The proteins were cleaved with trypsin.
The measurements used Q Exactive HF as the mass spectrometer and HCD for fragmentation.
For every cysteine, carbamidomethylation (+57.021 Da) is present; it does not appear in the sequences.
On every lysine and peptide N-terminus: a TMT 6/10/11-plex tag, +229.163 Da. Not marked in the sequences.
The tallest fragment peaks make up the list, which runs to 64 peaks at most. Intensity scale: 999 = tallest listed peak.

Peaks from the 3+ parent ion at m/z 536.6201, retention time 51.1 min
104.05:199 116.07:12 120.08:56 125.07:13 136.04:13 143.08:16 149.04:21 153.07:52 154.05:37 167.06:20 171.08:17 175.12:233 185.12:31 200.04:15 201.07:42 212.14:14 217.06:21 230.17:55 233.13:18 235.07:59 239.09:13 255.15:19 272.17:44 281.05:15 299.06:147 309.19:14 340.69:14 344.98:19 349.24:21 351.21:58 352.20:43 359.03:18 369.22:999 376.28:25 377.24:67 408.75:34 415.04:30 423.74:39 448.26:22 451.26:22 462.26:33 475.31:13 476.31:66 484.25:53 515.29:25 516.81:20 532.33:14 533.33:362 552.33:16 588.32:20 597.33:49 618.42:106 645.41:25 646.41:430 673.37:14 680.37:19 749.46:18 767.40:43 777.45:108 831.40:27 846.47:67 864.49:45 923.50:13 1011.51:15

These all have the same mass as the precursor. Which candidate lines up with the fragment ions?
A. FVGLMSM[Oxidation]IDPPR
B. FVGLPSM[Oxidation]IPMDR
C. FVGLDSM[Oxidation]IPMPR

The answer is FVGLMSM[Oxidation]IDPPR, option A. Matched b and y ions by option: 14 for A, 5 for B and 6 for C.

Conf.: near certain
Interpreted peaks:
mz,ion
369.22,y3
646.41,b4
533.33,b3
175.12,y1
104.05,imm M
777.45,b5
618.42,a4
846.47,b6-H2O
377.24,b1
476.31,b2
235.07,SM[Oxidation] internal
351.21,y3-H2O
120.08,imm F
230.17,tag ion
484.25,y4
597.33,y5
864.49,b6
272.17,y2
352.20,y3-NH3
767.40,y7-CH4SO
185.12,y3++
831.40,y7
515.29,p-CH4SO+++
217.06,SM[Oxidation]-H2O internal
349.24,a1
255.15,y2-NH3
680.37,y6-CH4SO
749.46,a5
1011.51,b7